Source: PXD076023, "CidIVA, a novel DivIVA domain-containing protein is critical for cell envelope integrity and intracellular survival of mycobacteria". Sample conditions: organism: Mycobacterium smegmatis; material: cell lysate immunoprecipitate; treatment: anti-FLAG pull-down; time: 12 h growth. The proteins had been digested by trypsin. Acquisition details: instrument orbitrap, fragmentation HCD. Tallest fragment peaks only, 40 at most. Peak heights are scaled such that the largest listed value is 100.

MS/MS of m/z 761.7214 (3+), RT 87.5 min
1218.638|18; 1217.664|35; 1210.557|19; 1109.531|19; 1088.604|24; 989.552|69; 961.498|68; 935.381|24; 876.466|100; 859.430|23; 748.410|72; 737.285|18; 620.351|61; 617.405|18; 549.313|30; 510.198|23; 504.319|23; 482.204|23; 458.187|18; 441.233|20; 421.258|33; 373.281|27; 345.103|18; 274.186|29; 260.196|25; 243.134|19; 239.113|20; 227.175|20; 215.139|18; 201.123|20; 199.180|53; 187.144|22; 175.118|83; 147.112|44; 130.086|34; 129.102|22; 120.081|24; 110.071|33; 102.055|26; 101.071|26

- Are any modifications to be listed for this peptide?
  Yes. Modification list: oxidation on M3.

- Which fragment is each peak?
  y7 at 876.466; y1 at 175.118; y6 at 748.410; y8 at 989.552; y5 at 620.351; y10 at 1217.664; y3 at 421.258; y4 at 549.313; y2 at 274.186; immonium Q at 101.071; immonium E at 102.055; b10-H2O at 935.381; immonium F at 120.081; y9 at 1088.604; b5 at 510.198; a5 at 482.204; y7-NH3 at 859.430; int TI-CO at 187.144; int PTIE at 441.233; int IE at 243.134; int TI at 215.139; b8-H2O at 737.285

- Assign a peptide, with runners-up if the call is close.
  1. AAM[+15.9949]GYTGSPTIEVLQQAQFVR, high, 99%

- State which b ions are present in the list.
  b5.

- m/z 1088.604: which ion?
  m/z 1088.604 is due to y9, that is, the last 9 residues (VLQQAQFVR), charge 1+.

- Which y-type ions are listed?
  y1, y2, y3, y4, y5, y6, y7, y8, y9 and y10.

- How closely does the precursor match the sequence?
  The m/z calculates to 761.7194, so the error is +2.6 ppm.